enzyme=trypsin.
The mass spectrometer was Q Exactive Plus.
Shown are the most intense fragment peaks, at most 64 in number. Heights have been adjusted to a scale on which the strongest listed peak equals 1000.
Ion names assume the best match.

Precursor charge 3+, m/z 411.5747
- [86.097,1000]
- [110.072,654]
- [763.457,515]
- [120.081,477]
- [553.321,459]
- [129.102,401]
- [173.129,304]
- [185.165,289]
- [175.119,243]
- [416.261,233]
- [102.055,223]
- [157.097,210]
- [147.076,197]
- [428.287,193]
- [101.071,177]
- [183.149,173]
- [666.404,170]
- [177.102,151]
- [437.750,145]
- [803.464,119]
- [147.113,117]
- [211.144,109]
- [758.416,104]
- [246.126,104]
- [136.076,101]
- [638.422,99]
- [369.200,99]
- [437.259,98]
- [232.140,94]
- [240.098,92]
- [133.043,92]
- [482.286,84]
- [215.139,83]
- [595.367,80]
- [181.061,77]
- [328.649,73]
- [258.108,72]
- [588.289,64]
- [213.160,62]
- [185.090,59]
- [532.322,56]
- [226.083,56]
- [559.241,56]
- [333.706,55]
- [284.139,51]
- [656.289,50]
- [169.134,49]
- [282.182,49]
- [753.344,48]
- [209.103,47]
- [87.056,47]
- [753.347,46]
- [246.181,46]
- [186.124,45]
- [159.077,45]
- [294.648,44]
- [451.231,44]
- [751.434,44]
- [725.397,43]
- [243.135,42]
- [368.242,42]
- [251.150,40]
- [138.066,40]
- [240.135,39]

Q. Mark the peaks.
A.
* 175.119 = y1
* 416.261 = y4
* 553.321 = y5
* 666.404 = y6
* 333.706 = y6++
* 763.457 = y7
* 213.160 = b2
* 185.165 = a2
* 183.149 = int PL-CO
* 211.144 = int PL
* 215.139 = int LE-CO
* 240.098 = int EQ-H2O
* 243.135 = int LE
* 251.150 = int LH
* 258.108 = int EQ
* 86.097 = immonium L/I
* 101.071 = immonium Q
* 102.055 = immonium E
* 110.072 = immonium H

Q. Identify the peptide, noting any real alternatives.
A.
- VLEQPLHGALR, 99%
Apparently also in the isolation window: QDEEKPLHALLHGR, charge 4, m/z 411.47; its peaks: y2 232.140, y3 369.200, y4 482.286, y5 595.367, y7 803.464